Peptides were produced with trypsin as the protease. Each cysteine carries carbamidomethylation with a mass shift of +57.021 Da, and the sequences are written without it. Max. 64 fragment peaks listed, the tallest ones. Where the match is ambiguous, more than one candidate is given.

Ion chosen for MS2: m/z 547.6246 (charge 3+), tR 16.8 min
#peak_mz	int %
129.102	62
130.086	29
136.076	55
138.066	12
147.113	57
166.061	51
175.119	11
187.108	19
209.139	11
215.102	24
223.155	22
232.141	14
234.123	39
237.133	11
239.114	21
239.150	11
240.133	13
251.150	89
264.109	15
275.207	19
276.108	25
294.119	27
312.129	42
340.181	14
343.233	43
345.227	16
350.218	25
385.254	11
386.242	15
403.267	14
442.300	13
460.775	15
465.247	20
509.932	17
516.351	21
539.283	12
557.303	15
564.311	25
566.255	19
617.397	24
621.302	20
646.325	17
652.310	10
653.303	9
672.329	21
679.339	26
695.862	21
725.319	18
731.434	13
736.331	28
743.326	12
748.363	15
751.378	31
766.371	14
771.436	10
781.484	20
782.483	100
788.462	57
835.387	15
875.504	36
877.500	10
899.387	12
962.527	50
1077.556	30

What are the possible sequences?
IHVDVDSSGNTLQKK
Probability correct: 99%

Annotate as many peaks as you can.
y1-H2O = 129.102; y1-NH3 = 130.086; y1 = 147.113; internal-VD-CO = 187.108; internal-HV-CO = 209.139; internal-VD = 215.102; a2 = 223.155; internal-HV = 237.133; b2 = 251.150; y2 = 275.207; b3 = 350.218; y3-H2O = 385.254; y3-NH3 = 386.242; y3 = 403.267; b4 = 465.247; y14+++ = 509.932; y4 = 516.351; y10++ = 539.283; b5 = 564.311; y5 = 617.397; y12++ = 646.325; b6 = 679.339; y13++ = 695.862; y6 = 731.434; b7-H2O = 748.363; b7 = 766.371; y7-NH3 = 771.436; y7 = 788.462; b8-H2O = 835.387; y8 = 875.504; y9 = 962.527; y10 = 1077.556
Probable second peptide in the scan: THTTGSGTYDEM[+15.9949]IGR, 3+, precursor 547.91. Ions: y1 = 175.119; y2 = 232.141; b2 = 239.114; y5 = 621.302; y6 = 736.331; b8 = 743.326; y7 = 899.387